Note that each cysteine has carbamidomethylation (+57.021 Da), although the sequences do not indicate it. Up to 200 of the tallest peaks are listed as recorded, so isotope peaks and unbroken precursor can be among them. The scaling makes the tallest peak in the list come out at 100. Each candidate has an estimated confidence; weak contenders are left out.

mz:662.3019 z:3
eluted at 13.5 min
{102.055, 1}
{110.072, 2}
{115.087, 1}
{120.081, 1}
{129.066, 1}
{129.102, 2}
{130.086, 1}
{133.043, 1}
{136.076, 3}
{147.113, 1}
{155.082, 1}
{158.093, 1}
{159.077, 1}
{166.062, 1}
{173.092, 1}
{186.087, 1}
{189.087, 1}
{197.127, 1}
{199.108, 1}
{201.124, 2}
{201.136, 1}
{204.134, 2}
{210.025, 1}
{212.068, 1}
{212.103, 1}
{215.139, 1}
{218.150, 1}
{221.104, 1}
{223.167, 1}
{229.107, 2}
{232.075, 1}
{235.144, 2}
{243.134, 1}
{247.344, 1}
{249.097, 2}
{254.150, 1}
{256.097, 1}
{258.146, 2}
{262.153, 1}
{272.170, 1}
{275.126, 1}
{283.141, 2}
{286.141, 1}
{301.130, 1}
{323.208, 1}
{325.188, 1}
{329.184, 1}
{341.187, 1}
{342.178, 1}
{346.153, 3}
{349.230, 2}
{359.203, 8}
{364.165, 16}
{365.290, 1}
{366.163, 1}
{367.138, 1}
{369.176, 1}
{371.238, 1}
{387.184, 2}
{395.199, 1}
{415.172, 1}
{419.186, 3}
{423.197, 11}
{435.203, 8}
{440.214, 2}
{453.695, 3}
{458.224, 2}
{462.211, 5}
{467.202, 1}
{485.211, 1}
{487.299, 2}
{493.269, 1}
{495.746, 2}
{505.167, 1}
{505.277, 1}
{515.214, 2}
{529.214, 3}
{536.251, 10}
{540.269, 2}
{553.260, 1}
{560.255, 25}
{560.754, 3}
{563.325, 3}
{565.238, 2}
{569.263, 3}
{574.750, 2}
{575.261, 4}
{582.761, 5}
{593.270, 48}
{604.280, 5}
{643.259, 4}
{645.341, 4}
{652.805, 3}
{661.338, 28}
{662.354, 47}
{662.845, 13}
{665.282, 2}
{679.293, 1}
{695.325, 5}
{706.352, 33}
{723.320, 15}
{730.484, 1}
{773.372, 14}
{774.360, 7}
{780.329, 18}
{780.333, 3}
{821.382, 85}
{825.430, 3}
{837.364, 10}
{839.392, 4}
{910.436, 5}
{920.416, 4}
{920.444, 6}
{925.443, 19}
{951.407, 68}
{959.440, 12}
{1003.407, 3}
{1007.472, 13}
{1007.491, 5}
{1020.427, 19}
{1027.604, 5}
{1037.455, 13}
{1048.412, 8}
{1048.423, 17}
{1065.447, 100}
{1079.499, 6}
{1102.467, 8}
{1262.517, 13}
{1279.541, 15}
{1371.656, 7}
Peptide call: [Formyl]-TGVHHYGGNNVDLGTACGK (0.90)
PTMs: formylation on the N-terminus; Calculated mass: 1983.8857 Da; Intensity explained: 61%; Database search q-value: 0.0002; From protein: Ribosomal protein eL8/eL30/eS12/Gadd45 domain-containing protein (CHLRE_10g420750v5, A8ICT1); Residues: 70-88; Taxon: Chlamydomonas reinhardtii; Precursor neutral mass: 1983.884 Da; Order taken from the database: T1-V3
Fragment assignments: 102.06 (a1); 110.07 (Imm-H); 129.10 (y1-H2O); 130.09 (y1-NH3); 133.04 (Imm-C(cam)); 136.08 (Imm-Y); 147.11 (y1); 155.08 (int(TA-H2O)); 159.08 (a2); 173.09 (int(TA)); 204.13 (y2); 212.10 (b4++); 232.08 (int(AC)); 258.15 (a3); 275.13 (int(HH)); 286.14 (b3); 301.13 (int(HY)); 346.15 (y3-H2O); 364.17 (y3); 387.18 (int(DLGT)); 415.17 (int(HYGG)); 419.19 (b8++); 423.20 (b4); 435.20 (y4); 467.20 (b9-H2O++); 536.25 (y5); 560.26 (b5); 575.26 (y6-H2O); 582.76 (b11++); 593.27 (y6); 695.33 (a6); 706.35 (y7); 723.32 (b6); 780.33 (b7); 821.38 (y8); 837.36 (b8); 920.44 (y9); 951.41 (b9); 1037.46 (a10); 1048.42 (b10-NH3); 1065.45 (b10); 1262.52 (b12-NH3); 1279.54 (b12)

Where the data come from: Derived from Chlamydomonas reinhardtii. Experimental condition: material: cells, membrane-enriched pellet; treatment: UV-B; time: 16 h; medium: High Salt Medium. The digestion used trypsin. Instrument: Q Exactive HF.